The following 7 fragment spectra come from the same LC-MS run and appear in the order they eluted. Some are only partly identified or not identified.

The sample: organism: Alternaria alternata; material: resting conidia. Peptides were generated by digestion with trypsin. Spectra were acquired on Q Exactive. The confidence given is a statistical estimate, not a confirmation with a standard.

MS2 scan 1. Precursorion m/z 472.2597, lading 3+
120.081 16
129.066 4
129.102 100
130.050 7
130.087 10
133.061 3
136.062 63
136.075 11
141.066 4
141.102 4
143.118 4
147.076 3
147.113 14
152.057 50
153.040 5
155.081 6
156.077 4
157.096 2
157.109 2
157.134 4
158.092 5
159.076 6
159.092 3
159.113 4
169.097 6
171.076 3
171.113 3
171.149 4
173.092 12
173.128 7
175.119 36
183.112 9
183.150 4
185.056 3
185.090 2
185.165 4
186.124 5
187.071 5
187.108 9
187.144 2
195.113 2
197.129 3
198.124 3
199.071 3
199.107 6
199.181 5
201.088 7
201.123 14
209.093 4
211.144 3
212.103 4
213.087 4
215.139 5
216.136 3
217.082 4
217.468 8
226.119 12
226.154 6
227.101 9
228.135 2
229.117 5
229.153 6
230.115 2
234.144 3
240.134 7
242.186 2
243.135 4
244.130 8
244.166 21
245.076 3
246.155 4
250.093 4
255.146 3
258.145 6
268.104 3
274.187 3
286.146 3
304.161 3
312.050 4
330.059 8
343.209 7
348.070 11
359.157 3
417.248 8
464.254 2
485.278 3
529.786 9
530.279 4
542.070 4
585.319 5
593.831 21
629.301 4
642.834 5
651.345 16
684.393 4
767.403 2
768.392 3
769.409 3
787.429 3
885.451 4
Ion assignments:
| m/z | ion |
|---|---|
| 157.109 | y(1)-18 |
| 158.092 | y(1)-17 |
| 175.119 | y(1) |
| 201.123 | a(2) |
| 229.117 | b(2) |
| 286.146 | y(2)-18 |
| 304.161 | y(2) |
| 417.248 | y(3) |
| 529.786 | y(8)^2+ |
| 585.319 | y(9)-17^2+ |
| 593.831 | y(9)^2+ |
| 642.834 | y(10)-17^2+ |
| 651.345 | y(10)^2+ |
| 769.409 | y(6)-18 |
| 787.429 | y(6) |
| 885.451 | b(7) |
Possible sequences:
- LDKDREQILER (confidence 98%)
Precursor mass error: -0.2 ppm; Order not shown by the fragments: D4-R5, E6-Q7

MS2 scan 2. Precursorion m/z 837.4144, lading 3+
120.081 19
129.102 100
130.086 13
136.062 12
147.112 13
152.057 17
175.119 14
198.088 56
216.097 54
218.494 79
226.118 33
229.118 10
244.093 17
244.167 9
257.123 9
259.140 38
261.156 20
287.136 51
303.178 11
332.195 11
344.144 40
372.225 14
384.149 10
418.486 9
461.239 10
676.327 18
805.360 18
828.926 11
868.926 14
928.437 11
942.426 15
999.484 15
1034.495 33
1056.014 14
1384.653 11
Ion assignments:
| m/z | ion |
|---|---|
| 129.102 | y(1)-18 |
| 130.086 | y(1)-17 |
| 147.112 | y(1) |
| 198.088 | b(3)-18 |
| 216.097 | b(3) |
| 244.093 | internal AGD |
| 257.123 | internal NAA |
| 259.140 | a(4) |
| 261.156 | y(2) |
| 287.136 | b(4) |
| 332.195 | y(3) |
| 461.239 | y(4) |
| 676.327 | y(7) |
| 805.360 | y(8) |
| 942.426 | y(9) |
| 1056.014 | y(20)^2+ |
Possible sequences:
- ASGALNAAGDKINQEKHEGSAEANK (confidence 90%)
Precursor mass error: +2.3 ppm; Order not shown by the fragments: A1-G3, N6-K16, G19-A21

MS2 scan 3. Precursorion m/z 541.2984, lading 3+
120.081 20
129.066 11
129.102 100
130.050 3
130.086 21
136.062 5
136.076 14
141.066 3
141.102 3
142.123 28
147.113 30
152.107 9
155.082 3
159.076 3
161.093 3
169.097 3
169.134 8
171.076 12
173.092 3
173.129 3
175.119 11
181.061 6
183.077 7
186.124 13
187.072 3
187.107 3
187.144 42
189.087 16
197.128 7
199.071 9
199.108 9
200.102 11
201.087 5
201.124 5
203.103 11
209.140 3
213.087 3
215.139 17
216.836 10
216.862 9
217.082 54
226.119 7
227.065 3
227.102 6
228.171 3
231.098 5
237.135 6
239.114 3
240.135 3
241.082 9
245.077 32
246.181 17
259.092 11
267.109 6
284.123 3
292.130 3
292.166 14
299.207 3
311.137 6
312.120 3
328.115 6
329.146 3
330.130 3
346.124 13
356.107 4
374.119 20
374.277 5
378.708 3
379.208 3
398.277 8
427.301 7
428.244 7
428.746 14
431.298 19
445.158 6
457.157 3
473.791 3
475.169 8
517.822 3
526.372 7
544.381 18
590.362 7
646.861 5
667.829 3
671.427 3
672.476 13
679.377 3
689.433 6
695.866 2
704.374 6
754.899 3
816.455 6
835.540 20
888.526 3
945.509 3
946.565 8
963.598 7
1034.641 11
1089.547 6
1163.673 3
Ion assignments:
| m/z | ion |
|---|---|
| 129.102 | y(1)-18 |
| 130.086 | y(1)-17 |
| 136.076 | imm Y |
| 147.113 | y(1) |
| 187.144 | a(2) |
| 197.128 | b(2)-18 |
| 215.139 | b(2) |
| 228.171 | y(2)-18 |
| 246.181 | y(2) |
| 299.207 | internal KLG |
| 311.137 | internal EAQ-18 |
| 312.120 | internal EEA-18 |
| 328.115 | internal TDE-18 |
| 329.146 | internal EAQ |
| 330.130 | internal EEA |
| 346.124 | internal TDE |
| 356.107 | internal DEE-18 |
| 374.119 | internal DEE |
| 374.277 | y(3) |
| 398.277 | internal LGKV |
| 427.301 | internal KLGK |
| 431.298 | y(4) |
| 445.158 | internal DEEA |
| 473.791 | y(8)-17^2+ |
| 475.169 | internal TDEE |
| 517.822 | y(9)^2+ |
| 544.381 | y(5) |
| 646.861 | y(11)^2+ |
| 672.476 | y(6) |
| 695.866 | y(12)-17^2+ |
| 704.374 | y(12)^2+ |
| 754.899 | y(13)^2+ |
| 835.540 | y(7) |
| 946.565 | y(8)-17 |
| 963.598 | y(8) |
| 1034.641 | y(9) |
| 1163.673 | y(10) |
Possible sequences:
- ITDEEAQYKLGKVK (confidence 99%)
Precursor mass error: +0.7 ppm; Order not shown by the fragments: none

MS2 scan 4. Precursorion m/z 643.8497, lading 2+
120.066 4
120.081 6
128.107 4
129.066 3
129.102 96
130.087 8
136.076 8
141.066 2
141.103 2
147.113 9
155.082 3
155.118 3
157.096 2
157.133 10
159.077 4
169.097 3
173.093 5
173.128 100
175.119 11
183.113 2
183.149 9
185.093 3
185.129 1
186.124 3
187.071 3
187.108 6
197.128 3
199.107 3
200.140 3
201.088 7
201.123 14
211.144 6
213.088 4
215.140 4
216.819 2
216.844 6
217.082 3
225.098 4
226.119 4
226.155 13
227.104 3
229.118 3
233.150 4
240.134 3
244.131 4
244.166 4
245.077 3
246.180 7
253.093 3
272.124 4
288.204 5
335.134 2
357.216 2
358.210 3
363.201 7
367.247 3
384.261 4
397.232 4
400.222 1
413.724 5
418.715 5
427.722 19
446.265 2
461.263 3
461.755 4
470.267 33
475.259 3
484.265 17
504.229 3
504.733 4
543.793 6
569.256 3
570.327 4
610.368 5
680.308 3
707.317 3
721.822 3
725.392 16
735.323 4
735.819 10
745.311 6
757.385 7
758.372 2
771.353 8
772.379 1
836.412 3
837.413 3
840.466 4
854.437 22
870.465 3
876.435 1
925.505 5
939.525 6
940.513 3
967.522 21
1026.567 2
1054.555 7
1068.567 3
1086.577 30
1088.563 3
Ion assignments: none made
Possible sequences: no confident match

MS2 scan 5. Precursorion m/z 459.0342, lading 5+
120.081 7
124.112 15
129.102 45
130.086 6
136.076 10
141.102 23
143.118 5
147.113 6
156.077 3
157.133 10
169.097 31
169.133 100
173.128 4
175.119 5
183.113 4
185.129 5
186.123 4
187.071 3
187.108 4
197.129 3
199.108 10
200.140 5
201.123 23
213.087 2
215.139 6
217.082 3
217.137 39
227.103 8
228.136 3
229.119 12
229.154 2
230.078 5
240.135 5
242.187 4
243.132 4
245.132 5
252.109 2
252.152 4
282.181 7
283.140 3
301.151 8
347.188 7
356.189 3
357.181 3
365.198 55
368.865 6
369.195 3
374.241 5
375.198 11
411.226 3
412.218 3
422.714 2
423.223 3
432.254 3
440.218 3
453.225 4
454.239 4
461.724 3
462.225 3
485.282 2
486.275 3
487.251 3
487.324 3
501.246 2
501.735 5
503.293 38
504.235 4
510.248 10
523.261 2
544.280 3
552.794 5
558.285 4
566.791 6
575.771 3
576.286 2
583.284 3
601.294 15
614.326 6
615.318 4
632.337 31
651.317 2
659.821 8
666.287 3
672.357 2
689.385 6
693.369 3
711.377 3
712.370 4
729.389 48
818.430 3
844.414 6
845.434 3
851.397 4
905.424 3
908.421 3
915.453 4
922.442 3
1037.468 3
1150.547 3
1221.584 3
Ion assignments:
| m/z | ion |
|---|---|
| 129.102 | y(1)-18 |
| 130.086 | y(1)-17 |
| 147.113 | y(1) |
| 217.137 | a(2) |
| 245.132 | b(2) |
| 252.152 | y(4)^2+ |
| 282.181 | internal PAL |
| 356.189 | y(6)-18^2+ |
| 365.198 | y(6)^2+ |
| 411.226 | internal PALE |
| 422.714 | y(7)^2+ |
| 432.254 | y(3) |
| 454.239 | internal PEAR |
| 485.282 | y(4)-18 |
| 503.293 | y(4) |
| 583.284 | internal PEARE |
| 614.326 | y(5)-18 |
| 632.337 | y(5) |
| 711.377 | y(6)-18 |
| 729.389 | y(6) |
| 844.414 | y(7) |
| 915.453 | y(8) |
Possible sequences:
- LMPALEKNHDNLADPEAREK (confidence 90%)
Precursor mass error: -1.3 ppm; Order not shown by the fragments: L1-M2, P3-L12, R18-E19

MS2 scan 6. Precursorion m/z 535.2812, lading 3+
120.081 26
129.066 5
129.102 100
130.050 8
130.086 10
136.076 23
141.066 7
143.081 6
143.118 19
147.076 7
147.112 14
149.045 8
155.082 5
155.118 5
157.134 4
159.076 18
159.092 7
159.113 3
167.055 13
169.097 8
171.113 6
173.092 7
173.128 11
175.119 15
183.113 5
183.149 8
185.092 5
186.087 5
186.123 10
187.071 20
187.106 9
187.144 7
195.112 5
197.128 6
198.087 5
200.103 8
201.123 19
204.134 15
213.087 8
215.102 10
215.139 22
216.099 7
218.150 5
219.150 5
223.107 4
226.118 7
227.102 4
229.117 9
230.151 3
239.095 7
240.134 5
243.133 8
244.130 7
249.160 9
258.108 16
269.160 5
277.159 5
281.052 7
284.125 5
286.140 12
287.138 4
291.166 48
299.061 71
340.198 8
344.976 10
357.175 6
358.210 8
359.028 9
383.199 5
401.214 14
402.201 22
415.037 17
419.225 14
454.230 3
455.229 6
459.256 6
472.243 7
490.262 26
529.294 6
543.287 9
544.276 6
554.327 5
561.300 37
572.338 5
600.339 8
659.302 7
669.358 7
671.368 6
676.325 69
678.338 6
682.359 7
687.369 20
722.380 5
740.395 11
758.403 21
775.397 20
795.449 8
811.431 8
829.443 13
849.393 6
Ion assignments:
| m/z | ion |
|---|---|
| 129.102 | y(1)-18 |
| 130.086 | y(1)-17 |
| 141.066 | b(2)-18 |
| 147.112 | y(1) |
| 159.076 | b(2) |
| 186.123 | y(2)-18 |
| 187.106 | y(2)-17 |
| 204.134 | y(2) |
| 258.108 | internal DAA |
| 269.160 | b(3)-18 |
| 286.140 | internal AVD |
| 287.138 | internal AQS |
| 291.166 | y(3) |
| 340.198 | b(4)-18 |
| 357.175 | internal DAAV |
| 358.210 | b(4) |
| 401.214 | y(4)-18 |
| 402.201 | y(4)-17 |
| 419.225 | y(4) |
| 459.256 | b(5) |
| 490.262 | y(5) |
| 543.287 | y(6)-18 |
| 544.276 | y(6)-17 |
| 554.327 | b(6)-18 |
| 561.300 | y(6) |
| 572.338 | b(6) |
| 659.302 | y(7)-17 |
| 669.358 | b(7)-18 |
| 676.325 | y(7) |
| 687.369 | b(7) |
| 740.395 | b(8)-18 |
| 758.403 | b(8) |
| 775.397 | y(8) |
| 811.431 | b(9)-18 |
| 829.443 | b(9) |
Possible sequences:
- GTKATLDAAVDAAQSGK (confidence 99%)
Precursor mass error: +0.3 ppm; Order not shown by the fragments: G1-T2, K3-A4

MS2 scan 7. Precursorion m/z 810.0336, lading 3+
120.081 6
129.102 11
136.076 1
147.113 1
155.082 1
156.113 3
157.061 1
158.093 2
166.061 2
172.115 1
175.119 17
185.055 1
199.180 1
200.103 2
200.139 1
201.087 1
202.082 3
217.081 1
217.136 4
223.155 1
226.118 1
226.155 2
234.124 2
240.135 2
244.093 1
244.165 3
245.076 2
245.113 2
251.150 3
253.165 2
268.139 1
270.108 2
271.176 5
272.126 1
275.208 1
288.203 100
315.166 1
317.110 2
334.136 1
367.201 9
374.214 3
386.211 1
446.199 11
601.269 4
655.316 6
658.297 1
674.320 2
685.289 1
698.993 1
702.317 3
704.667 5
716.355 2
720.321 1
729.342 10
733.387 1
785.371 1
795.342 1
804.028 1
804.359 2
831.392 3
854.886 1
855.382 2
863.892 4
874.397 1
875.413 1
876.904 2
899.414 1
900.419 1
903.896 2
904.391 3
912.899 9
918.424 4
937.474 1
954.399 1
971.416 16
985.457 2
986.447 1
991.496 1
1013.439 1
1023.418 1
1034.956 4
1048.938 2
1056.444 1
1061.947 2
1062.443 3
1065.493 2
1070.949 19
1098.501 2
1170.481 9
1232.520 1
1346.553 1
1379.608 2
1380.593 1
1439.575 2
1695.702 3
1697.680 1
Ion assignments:
| m/z | ion |
|---|---|
| 120.081 | imm F |
| 155.082 | internal PG |
| 158.093 | y(1)-17 |
| 175.119 | y(1) |
| 185.055 | b(2)-17 |
| 202.082 | b(2) |
| 244.093 | internal DQ |
| 270.108 | internal PGD |
| 271.176 | y(2)-17 |
| 288.203 | y(2) |
| 317.110 | b(3) |
| 367.201 | y(6)^2+ |
| 446.199 | internal DSSR |
| 601.269 | b(5) |
| 674.320 | a(6) |
| 685.289 | b(6)-17 |
| 702.317 | b(6) |
| 704.667 | y(19)^3+ |
| 729.342 | y(13)^2+ |
| 804.028 | precursor-18^3+ |
| 804.359 | precursor-17^3+ |
| 831.392 | y(7)-17 |
| 854.886 | y(16)-18^2+ |
| 855.382 | y(16)-17^2+ |
| 863.892 | y(16)^2+ |
| 918.424 | y(8)-17 |
| 954.399 | b(9)-17 |
| 971.416 | b(9) |
| 1013.439 | b(19)^2+ |
| 1061.947 | b(20)-18^2+ |
| 1062.443 | b(20)-17^2+ |
| 1065.493 | y(9)-17 |
| 1070.949 | b(20)^2+ |
| 1232.520 | b(12) |
| 1695.702 | b(16) |
Possible sequences:
- SNDQRTPGDFGGNFSDSSRDIR (confidence 99%)
Precursor mass error: -0.4 ppm; Order not shown by the fragments: S1-N2, Q4-R5, P7-D9, F10-G12, N13-D16, S17-R19